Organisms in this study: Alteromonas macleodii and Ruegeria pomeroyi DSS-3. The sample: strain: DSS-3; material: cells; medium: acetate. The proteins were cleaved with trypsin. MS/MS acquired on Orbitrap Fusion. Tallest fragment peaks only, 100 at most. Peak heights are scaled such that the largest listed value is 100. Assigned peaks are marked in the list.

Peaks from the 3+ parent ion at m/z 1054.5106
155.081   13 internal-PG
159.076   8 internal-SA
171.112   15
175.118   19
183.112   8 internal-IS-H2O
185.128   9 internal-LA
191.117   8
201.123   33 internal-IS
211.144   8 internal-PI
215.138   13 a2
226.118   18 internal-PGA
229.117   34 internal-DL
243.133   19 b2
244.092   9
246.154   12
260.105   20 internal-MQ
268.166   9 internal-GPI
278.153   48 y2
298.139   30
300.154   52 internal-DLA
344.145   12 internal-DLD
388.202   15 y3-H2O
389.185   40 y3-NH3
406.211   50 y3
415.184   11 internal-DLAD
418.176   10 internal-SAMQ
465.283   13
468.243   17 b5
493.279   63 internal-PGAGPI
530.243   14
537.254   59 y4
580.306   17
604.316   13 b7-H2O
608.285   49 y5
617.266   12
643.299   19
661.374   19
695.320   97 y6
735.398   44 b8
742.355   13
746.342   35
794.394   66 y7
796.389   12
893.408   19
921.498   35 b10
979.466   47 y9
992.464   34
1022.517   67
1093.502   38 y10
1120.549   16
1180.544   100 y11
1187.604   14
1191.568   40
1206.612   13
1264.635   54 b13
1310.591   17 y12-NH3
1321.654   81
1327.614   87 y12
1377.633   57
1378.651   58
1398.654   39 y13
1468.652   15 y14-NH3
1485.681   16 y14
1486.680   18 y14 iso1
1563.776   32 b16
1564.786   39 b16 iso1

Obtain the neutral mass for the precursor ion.
That works out to 3160.510 Da: (m/z − 1.00728) × 3.

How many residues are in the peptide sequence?
Its length is 31 residues.

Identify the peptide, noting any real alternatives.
{"LEPGAGPISVDLDLADLSAFSNGQVSAMQMK": "90%"}

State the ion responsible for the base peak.
Ion y11 is the peak at m/z 1180.544: the last 11 residues (SNGQVSAMQMK), charge 1+.

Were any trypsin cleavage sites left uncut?
No missed sites.

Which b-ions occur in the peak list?
b2, b5, b8, b10, b13 and b16.

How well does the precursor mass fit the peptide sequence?
Theoretical m/z 1054.5213; mass error -10.1 ppm.